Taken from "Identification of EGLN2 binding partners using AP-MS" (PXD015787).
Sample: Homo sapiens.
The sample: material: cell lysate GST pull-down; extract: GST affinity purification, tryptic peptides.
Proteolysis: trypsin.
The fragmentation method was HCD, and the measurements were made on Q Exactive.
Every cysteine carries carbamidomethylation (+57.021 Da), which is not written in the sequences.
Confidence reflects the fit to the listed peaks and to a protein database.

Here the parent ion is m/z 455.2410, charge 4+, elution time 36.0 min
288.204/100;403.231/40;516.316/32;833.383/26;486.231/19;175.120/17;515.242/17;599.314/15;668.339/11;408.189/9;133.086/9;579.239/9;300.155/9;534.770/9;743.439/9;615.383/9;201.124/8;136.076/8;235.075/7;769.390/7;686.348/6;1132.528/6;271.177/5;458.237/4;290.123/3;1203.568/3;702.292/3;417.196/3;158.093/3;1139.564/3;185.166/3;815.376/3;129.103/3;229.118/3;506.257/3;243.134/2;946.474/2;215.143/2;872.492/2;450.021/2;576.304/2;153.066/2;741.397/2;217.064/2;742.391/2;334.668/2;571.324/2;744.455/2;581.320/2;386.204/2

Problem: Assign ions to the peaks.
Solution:
175.120	y1 +R
288.204	y2 +I
403.231	y3 +D
516.316	y4 +L
615.383	y5 +V
743.439	y7 +GA
872.492	y8 +E
486.231	b4
599.314	b5 +I
686.348	b6 +S
833.383	b7 +M[Oxidation]
417.196	b7++
946.474	b8 +L
1132.528	b10 +EG
1203.568	b11 +A
158.093	y1-NH3
271.177	y2-NH3
386.204	y3-NH3
668.339	b6-H2O
334.668	b6-H2O++
769.390	b7-CH4SO
815.376	b7-H2O
408.189	b7-H2O++
1139.564	b11-CH4SO
458.237	a4
571.324	a5
201.124	int. IS
217.064	int. SM[Oxidation]-H2O
229.118	int. LD
235.075	int. SM[Oxidation]
243.134	int. EI
300.155	int. LEG

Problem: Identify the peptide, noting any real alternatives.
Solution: ERAEISM[Oxidation]LEGAVLDIR, 0.99

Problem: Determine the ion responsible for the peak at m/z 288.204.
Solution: m/z 288.204 = y2; the last 2 residues (IR), charge 1+.